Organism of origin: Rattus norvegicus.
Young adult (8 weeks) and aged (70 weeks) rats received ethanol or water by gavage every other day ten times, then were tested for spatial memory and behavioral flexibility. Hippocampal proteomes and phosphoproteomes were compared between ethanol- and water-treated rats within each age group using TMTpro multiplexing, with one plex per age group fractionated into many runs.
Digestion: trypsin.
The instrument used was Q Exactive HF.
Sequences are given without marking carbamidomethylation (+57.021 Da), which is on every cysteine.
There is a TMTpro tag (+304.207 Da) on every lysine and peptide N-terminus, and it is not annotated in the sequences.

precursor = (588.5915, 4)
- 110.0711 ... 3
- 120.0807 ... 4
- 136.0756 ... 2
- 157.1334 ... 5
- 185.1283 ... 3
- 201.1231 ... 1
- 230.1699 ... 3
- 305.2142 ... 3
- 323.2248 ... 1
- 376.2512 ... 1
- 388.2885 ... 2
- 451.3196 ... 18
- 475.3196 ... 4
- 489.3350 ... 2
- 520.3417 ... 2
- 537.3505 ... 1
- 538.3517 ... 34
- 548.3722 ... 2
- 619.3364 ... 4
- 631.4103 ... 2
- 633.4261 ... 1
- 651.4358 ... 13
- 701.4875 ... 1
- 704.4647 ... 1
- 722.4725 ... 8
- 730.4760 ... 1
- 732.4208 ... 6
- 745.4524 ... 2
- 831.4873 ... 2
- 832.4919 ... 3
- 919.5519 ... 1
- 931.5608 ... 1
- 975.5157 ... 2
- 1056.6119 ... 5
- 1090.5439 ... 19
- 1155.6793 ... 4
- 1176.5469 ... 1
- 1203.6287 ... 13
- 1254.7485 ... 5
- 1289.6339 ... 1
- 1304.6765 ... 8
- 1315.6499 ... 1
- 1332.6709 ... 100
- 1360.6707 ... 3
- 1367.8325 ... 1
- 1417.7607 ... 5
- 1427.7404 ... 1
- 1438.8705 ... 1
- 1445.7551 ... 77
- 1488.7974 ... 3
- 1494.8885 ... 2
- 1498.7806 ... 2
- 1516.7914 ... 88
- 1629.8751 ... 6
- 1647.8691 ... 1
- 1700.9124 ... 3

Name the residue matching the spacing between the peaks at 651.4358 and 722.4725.
Here the gap is 71.0367, a match for alanine (A) with its residue mass of 71.0371.

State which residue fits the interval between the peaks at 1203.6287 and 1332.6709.
For a gap of 129.0422, the match is glutamate (E), with residue mass 129.0426.

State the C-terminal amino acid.
K = lysine.

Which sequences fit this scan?
RQEQEDLELAIALSK (0.99)

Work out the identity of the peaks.
* 157.1334 = int(LA-CO)
* 185.1283 = int(LA)
* 201.1231 = int(LS)
* 305.2142 = tag ion
* 451.3196 = y1
* 520.3417 = y2-H2O
* 538.3517 = y2
* 631.4103 = y9++
* 633.4261 = y3-H2O
* 651.4358 = y3
* 704.4647 = y4-H2O
* 722.4725 = y4
* 975.5157 = b5
* 1090.5439 = b6
* 1203.6287 = b7
* 1304.6765 = a8
* 1315.6499 = b8-NH3
* 1332.6709 = b8
* 1417.7607 = a9
* 1427.7404 = b9-H2O
* 1445.7551 = b9
* 1488.7974 = a10
* 1498.7806 = b10-H2O
* 1516.7914 = b10
* 1629.8751 = b11
* 1700.9124 = b12

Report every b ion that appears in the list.
b5, b6, b7, b8, b9, b10, b11 and b12.

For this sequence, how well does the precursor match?
The expected m/z is 588.5911, making the error +0.7 ppm.

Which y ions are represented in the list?
y1, y2, y3, y4 and y9.

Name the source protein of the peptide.
Epidermal growth factor receptor substrate 15-like 1 (Eps15l1, A0A8I6A726), residues 906 to 920.